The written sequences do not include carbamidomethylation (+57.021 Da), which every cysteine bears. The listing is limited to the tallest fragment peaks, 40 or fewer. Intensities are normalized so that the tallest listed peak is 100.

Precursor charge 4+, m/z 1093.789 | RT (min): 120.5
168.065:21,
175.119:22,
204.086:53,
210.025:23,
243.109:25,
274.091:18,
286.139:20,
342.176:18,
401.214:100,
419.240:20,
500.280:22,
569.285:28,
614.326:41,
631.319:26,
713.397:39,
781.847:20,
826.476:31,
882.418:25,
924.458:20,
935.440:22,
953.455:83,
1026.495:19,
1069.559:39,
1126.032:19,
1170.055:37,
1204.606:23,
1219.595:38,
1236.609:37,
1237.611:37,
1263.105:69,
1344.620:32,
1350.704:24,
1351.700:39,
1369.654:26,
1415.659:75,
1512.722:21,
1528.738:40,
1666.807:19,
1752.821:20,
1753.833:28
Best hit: KTFSWTMAPSVLGDLNVSVSAEAVQ[Deamidated]SHIACDNEIVNVPER
Conf.: leaning, 80%
Could also be: anything else (doubtful, 20%)
Ion assignments:
168.065:21 <?>,
175.119:22 <y1>,
204.086:53 <?>,
210.025:23 <?>,
243.109:25 <?>,
274.091:18 <?>,
286.139:20 <internal LGD>,
342.176:18 <?>,
401.214:100 <y3>,
419.240:20 <?>,
500.280:22 <y4>,
569.285:28 <?>,
614.326:41 <y5>,
631.319:26 <?>,
713.397:39 <y6>,
781.847:20 <?>,
826.476:31 <y7>,
882.418:25 <b7>,
924.458:20 <?>,
935.440:22 <b8-H2O>,
953.455:83 <b8>,
1026.495:19 <y18(2+)>,
1069.559:39 <y9>,
1126.032:19 <?>,
1170.055:37 <y21(2+)>,
1204.606:23 <?>,
1219.595:38 <y22(2+)>,
1236.609:37 <b11>,
1237.611:37 <b24-NH3(2+)>,
1263.105:69 <y23(2+)>,
1344.620:32 <y11>,
1350.704:24 <?>,
1351.700:39 <?>,
1369.654:26 <y25(2+)>,
1415.659:75 <y12>,
1512.722:21 <?>,
1528.738:40 <y13>,
1666.807:19 <?>,
1752.821:20 <y15>,
1753.833:28 <y15 13C>

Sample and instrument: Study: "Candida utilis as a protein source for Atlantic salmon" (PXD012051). The sample was prepared from Salmo salar. Recorded for this sample: material: blood plasma. For digestion, trypsin was used. Mass spectrometer used: Q Exactive.